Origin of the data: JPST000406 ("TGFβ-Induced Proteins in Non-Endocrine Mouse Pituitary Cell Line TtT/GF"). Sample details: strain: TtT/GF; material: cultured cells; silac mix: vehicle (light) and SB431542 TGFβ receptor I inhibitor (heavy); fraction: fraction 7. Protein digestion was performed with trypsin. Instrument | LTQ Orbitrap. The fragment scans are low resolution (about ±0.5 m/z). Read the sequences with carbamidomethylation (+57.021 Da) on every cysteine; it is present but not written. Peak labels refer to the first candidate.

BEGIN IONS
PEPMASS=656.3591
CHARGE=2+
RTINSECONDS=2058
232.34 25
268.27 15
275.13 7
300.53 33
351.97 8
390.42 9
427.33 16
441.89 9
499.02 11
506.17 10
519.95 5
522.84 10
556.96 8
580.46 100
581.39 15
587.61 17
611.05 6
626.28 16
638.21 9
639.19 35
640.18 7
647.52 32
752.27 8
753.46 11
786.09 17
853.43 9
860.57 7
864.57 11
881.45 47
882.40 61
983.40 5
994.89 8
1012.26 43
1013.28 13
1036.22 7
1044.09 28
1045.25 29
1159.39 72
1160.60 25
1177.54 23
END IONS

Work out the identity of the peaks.
ion	m/z
b9++	580.46
b9	1159.39
b7	881.45
y8	1012.26
b5	639.19
parent-H2O++	647.52
y6	786.09
y9++	587.61
y2	268.27
y8 13C	1013.28
b8++	522.84
b6	752.27
b5 13C	640.18

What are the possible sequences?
{"HR(+6)PELIEYDK(+6)": "99%"}